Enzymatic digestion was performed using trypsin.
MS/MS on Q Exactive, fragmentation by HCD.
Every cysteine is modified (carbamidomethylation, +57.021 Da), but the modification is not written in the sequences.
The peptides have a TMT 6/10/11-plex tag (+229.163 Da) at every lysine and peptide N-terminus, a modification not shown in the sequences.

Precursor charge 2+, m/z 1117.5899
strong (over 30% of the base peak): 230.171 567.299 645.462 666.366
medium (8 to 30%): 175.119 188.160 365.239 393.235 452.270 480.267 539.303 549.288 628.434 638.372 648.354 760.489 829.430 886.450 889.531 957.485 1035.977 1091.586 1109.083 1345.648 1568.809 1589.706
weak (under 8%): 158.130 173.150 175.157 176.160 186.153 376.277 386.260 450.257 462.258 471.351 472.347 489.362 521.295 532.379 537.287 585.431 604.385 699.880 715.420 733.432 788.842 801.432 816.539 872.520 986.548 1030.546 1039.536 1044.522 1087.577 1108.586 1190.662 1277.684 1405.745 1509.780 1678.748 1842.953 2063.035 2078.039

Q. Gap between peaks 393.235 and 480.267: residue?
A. With a residue mass of 87.032, serine (S) matches the gap of 87.032.

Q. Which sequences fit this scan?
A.
#1 YSSVYGASVSDEDLKR | almost certain

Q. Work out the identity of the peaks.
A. 175.119 -> y1 | 230.171 -> cleaved tag | 365.239 -> a1 | 393.235 -> b1 | 452.270 -> a2 | 462.258 -> b2-H2O | 471.351 -> int LK | 480.267 -> b2 | 532.379 -> y2 | 539.303 -> a3 | 549.288 -> b3-H2O | 567.299 -> b3 | 628.434 -> y3-NH3 | 638.372 -> a4 | 645.462 -> y3 | 648.354 -> b4-H2O | 666.366 -> b4 | 715.420 -> int EDLK | 760.489 -> y4 | 801.432 -> a5 | 829.430 -> b5 | 886.450 -> b6 | 889.531 -> y5 | 957.485 -> b7 | 986.548 -> y6-H2O | 1030.546 -> b15++ | 1044.522 -> b8 | 1091.586 -> y7 | 1108.586 -> precursor-H2O++ | 1109.083 -> precursor-NH3++ | 1190.662 -> y8 | 1277.684 -> y9 | 1345.648 -> b11 | 1405.745 -> y11 | 1568.809 -> y12 | 1589.706 -> b13

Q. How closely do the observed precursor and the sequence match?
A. Computed m/z 1117.5889, giving +0.9 ppm error.

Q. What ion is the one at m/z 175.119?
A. m/z 175.119 is y1: the last residue (R), charge 1+.